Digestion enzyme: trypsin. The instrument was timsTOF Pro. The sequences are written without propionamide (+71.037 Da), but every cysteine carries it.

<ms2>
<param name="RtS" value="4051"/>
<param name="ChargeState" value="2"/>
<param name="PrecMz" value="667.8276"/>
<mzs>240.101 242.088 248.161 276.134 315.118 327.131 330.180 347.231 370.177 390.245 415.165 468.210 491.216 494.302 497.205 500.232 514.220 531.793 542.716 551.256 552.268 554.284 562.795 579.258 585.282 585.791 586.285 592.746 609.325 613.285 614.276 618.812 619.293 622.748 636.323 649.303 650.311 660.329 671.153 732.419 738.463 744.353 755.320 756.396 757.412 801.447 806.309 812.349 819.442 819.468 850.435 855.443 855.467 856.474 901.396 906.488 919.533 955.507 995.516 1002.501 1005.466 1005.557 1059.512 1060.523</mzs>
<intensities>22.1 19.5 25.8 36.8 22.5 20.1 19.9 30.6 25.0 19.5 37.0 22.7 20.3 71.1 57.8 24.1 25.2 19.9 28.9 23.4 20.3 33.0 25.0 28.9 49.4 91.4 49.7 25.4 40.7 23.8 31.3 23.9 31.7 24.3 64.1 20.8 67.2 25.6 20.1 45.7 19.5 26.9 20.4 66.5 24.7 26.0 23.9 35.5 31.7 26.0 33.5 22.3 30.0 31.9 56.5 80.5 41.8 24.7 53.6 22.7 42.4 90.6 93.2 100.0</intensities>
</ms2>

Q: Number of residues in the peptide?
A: Number of residues: 11.

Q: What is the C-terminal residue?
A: It is lysine (K).

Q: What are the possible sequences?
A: FQGM(ox)VFDFVTK (confident)

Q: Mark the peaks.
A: 248.161 -> y2+ | 347.231 -> y3+ | 494.302 -> y4+ | 609.325 -> y5+ | 756.396 -> y6+ | 855.467 -> y7+ | 1002.501 -> y8+ | 1059.512 -> y9+ | 276.134 -> b2+ | 579.258 -> b5+ | 995.516 -> y9-CH4SO+ | 585.282 -> y10-H2O++ | 856.474 -> y7+ 13C | 1060.523 -> y9+ 13C

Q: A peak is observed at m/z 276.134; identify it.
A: The ion observed at m/z 276.134 is b2+. It represents the first 2 residues (FQ), charge 1+.

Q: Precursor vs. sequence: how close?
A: That is an error of +2.2 ppm, since the calculated m/z is 667.8261.

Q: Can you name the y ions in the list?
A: y2, y3, y4, y5, y6, y7, y8 and y9.